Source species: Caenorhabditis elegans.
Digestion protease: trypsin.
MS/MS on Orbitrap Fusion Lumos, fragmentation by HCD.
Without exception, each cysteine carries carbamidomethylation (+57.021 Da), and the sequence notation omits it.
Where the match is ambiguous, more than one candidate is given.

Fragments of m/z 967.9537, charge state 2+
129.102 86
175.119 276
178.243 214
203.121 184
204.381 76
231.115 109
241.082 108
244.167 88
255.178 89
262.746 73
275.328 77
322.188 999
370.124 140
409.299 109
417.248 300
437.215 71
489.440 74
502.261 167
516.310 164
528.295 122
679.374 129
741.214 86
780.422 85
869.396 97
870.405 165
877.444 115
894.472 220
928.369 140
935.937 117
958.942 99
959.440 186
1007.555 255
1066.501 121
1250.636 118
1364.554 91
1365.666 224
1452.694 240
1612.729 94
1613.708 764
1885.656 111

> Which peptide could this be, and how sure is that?
(-17.03)-QEELSDNELNTYVIER, 0.99

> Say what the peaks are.
y1 (175.119), b2 (241.082), b3 (370.124), y3 (417.248), y4 (516.310), y5 (679.374), y6 (780.422), y7-17 (877.444), y7 (894.472), b8 (928.369), p-18(2+) (958.942), p-17(2+) (959.440), y8 (1007.555), y10 (1250.636), y11 (1365.666), y12 (1452.694), b14-18 (1613.708)

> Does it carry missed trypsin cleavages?
The peptide contains none.

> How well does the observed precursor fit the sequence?
Expected m/z 967.9525; deviation +1.2 ppm.

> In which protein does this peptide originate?
DNA polymerase V (CELE_K04C2.2, Q21210), residues 33 to 48.

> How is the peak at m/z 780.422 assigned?
The peak at m/z 780.422 is y6: the last 6 residues (TYVIER), charge 1+.